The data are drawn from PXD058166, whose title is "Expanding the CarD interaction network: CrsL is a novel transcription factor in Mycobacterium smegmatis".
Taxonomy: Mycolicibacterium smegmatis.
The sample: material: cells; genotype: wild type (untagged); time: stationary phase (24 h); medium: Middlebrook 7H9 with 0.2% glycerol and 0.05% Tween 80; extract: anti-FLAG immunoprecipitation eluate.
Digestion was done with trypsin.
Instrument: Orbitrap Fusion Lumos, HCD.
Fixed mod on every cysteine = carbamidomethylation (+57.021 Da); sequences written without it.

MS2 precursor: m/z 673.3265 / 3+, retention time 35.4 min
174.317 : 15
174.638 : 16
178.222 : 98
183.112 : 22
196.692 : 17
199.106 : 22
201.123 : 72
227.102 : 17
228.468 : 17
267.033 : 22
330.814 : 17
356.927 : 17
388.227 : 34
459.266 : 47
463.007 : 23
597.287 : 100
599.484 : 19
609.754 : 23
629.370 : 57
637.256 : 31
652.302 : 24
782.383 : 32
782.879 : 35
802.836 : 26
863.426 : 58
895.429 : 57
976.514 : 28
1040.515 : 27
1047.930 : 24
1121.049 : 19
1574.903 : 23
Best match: EVPEGTDHLTYM(ox)GLAAAAR
Probability correct: 0.90
Calculated monoisotopic mass: 2016.9575 Da
Precursor error: +0.1 ppm
Matched intensity: 56%
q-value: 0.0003
From protein: NADH ubiquinone oxidoreductase 20 kDa subunit (MSMEI_2206, I7G634)
Measured neutral mass: 2016.958 Da
Annotation: {"a2": 201.123, "y4": 388.227, "y5": 459.266, "y17+++": 597.287, "y7": 629.370, "int(PEGTDH)": 637.256, "y15++": 782.383, "y15++ iso1": 782.879, "y17-CH4SO++": 863.426, "y17++": 895.429, "y10-CH4SO": 976.514, "y10": 1040.515}